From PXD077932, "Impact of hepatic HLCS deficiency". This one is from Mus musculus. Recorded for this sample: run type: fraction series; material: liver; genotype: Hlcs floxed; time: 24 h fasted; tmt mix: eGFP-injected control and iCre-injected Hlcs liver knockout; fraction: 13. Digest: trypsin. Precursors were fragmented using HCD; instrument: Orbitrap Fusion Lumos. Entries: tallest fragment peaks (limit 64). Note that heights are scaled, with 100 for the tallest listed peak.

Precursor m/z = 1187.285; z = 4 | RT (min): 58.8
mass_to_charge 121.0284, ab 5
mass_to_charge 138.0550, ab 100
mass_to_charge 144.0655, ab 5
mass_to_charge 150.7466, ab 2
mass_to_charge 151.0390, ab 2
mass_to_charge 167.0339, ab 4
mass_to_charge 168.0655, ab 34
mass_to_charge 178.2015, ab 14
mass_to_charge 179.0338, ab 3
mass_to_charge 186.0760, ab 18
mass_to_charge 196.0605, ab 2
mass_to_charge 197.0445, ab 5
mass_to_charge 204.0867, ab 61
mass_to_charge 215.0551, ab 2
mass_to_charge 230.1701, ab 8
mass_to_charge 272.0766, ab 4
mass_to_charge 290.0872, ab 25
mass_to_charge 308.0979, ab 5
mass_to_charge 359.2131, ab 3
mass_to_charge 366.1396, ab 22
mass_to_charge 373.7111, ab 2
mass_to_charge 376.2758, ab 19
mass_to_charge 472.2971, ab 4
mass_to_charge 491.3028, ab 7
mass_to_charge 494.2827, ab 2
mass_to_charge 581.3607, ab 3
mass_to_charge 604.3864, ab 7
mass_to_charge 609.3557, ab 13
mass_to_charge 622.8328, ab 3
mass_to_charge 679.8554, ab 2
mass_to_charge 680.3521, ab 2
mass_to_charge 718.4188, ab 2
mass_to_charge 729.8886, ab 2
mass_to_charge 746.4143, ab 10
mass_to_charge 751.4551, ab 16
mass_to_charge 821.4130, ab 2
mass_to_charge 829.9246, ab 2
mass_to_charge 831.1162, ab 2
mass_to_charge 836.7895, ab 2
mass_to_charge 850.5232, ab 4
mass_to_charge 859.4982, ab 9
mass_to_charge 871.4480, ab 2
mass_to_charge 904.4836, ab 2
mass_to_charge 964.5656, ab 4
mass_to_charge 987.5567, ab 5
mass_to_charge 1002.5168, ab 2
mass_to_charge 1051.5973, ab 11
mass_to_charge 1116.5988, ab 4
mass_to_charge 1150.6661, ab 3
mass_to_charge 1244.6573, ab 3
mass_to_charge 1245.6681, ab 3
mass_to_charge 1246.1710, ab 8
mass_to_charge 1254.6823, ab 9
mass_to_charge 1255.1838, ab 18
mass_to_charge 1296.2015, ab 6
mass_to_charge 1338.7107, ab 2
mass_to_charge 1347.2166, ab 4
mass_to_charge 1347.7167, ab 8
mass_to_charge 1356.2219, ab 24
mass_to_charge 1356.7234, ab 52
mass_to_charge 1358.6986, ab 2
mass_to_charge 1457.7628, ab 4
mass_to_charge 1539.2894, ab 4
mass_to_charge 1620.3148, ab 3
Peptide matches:
1) (tmt)-ELHHLQEQN(HexNAc4Hex5NeuGc2)VSNVFLDK(tmt) at M+1, 0.90
Modified residues: a TMT 6/10/11-plex tag on the N-terminus, an N-glycan of composition HexNAc4Hex5NeuGc2 on N9 and a TMT 6/10/11-plex tag on K17
Chemical formula: C190[13C]8H316N34[15N]2O96
Theoretical neutral mass: 4744.1161 Da
Explained intensity: 86%
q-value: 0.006
From protein: Ceruloplasmin (Cp, Q61147)
Location: 749-765
Residues whose order the peaks leave open: none
Ion assignments: 138.0550 ox HexNAc fragment; 144.0655 ox HexNAc fragment; 168.0655 ox HexNAc-2H2O; 186.0760 ox HexNAc-H2O; 204.0867 ox HexNAc; 230.1701 intact tag; 290.0872 ox NeuGc-H2O; 308.0979 ox NeuGc; 359.2131 b1; 366.1396 ox HexHexNAc; 373.7111 b4++; 376.2758 y1; 472.2971 b2; 491.3028 y2; 494.2827 b6++; 581.3607 a3; 604.3864 y3; 609.3557 b3; 622.8328 b8++; 679.8554 b9++; 680.3521 b9++ iso1; 718.4188 a4; 746.4143 b4; 751.4551 y4; 821.4130 b12-NH3++; 829.9246 b12++; 836.7895 Y0+++; 850.5232 y5; 859.4982 b5; 904.4836 Y1+++; 964.5656 y6; 987.5567 b6; 1051.5973 y7; 1116.5988 b7; 1150.6661 y8; 1244.6573 b8; 1245.6681 b8 iso1; 1254.6823 Y0++; 1255.1838 Y0++ iso1; 1356.2219 Y1++; 1356.7234 Y1++ iso1; 1358.6986 b9; 1457.7628 b10